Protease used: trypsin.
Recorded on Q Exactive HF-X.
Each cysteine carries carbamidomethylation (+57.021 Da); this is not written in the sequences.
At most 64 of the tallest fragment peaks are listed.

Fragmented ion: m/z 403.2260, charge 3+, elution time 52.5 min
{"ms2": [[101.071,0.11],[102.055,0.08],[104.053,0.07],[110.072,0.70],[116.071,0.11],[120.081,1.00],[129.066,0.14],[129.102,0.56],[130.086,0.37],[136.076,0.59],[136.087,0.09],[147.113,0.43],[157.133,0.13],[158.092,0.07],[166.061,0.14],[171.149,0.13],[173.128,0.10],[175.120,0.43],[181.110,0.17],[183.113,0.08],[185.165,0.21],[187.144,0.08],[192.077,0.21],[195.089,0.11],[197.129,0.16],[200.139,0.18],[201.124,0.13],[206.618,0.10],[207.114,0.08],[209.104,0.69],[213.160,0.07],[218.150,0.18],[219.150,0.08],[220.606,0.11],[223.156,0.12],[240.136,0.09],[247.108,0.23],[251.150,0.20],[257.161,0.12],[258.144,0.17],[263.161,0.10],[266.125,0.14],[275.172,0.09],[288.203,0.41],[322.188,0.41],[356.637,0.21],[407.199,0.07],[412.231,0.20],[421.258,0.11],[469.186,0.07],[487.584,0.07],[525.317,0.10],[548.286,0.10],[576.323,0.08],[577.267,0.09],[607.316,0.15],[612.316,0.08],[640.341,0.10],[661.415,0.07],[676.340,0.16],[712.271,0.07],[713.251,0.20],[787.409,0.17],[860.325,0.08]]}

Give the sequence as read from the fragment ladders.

The precursor ion at m/z 403.2260 carries charge 3+, so its neutral mass is 1206.656 Da.

y series, C-terminal end first, starting from the mass of water plus a proton (19.018):
y1 147.113: +128.095 = K
y2 275.172: +128.059 = Q
y3 412.231: +137.059 = H
y4 525.317: +113.086 = L/I
y5 640.341: +115.024 = D
y6 787.409: +147.068 = F
Going from the last y ion to the whole peptide (MH+): 420.25 = an unassigned stretch

The b-ion series, read from the N-terminus, with a start of 1.007 (one proton):
b2 209.104: +208.097 = a gap, perhaps A + H
b3 322.188: +113.084 = L/I
b4 421.258: +99.070 = V

Result: <208.097>LVFDLHQK, incomplete where a mass is shown. I and L are not distinguished.

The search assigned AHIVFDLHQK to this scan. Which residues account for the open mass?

AH weighs 208.096, for the gap of 208.097.
Its calculated mass is 1206.651 Da, and the precursor gives 1206.656.

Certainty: firm, 99%
Peak annotations: 101.071 is imm. Q; 110.072 is imm. H; 120.081 is imm. F; 129.102 is y1-H2O+; 130.086 is y1-NH3+; 147.113 is y1+; 181.110 is a2+; 185.165 is int IV-CO; 206.618 is y3++; 209.104 is b2+; 213.160 is int IV; 223.156 is int HI-CO; 251.150 is int HI; 257.161 is y2-H2O+; 258.144 is y2-NH3+; 263.161 is y4++; 266.125 is int HQ; 275.172 is y2+; 322.188 is b3+; 412.231 is y3+; 421.258 is b4+; 525.317 is y4+; 640.341 is y5+; 787.409 is y6+